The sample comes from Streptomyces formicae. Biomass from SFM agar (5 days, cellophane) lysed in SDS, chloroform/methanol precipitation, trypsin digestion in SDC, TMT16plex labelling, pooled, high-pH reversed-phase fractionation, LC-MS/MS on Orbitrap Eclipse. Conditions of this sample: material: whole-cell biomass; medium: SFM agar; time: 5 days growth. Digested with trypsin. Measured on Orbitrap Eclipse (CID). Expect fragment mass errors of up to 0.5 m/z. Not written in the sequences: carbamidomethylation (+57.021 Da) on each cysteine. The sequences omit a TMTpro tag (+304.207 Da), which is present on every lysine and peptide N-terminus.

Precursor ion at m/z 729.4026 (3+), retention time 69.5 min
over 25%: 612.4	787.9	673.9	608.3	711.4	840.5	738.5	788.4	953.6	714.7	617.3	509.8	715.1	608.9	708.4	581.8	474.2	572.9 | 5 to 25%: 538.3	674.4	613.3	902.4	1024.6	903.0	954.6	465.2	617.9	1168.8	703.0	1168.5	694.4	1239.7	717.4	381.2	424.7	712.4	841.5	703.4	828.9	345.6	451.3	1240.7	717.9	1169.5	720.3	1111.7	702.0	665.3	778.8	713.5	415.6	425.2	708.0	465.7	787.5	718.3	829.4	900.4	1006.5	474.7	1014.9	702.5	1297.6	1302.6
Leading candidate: M[Oxidation]THASVAGSALEVPGALVR
Confidence: 99%
Modified residues: oxidation on M1 | Formula: C88[13C]7H161N25[15N]2O29S | Mass error: +0.5 ppm | Backbone bonds with an ion: 13 of 18 | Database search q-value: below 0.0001 | Protein match: Cystathionine gamma-synthase (KY5_5095, A0A291QF77) | Observed mass: 2185.186 Da | Order taken from the database: M1-H3, P14-A16, L17-V18
What each peak is: [(345.6, "b3^2+"), (381.2, "b4^2+"), (424.7, "b5^2+"), (474.2, "b6^2+"), (509.8, "b7^2+"), (538.3, "b8^2+"), (572.9, "b9-H2O^2+"), (581.8, "b9^2+"), (608.3, "b10-H2O^2+"), (612.4, "y6"), (613.3, "y6 isotope"), (617.3, "b10^2+"), (673.9, "b11^2+"), (694.4, "y7-NH3"), (711.4, "y7"), (712.4, "y7 isotope"), (738.5, "b12^2+"), (787.9, "b13^2+"), (840.5, "y8"), (841.5, "y8 isotope"), (900.4, "b16^2+"), (953.6, "y9"), (954.6, "y9 isotope"), (1006.5, "b18^2+"), (1024.6, "y10"), (1111.7, "y11"), (1239.7, "y13"), (1240.7, "y13 isotope")]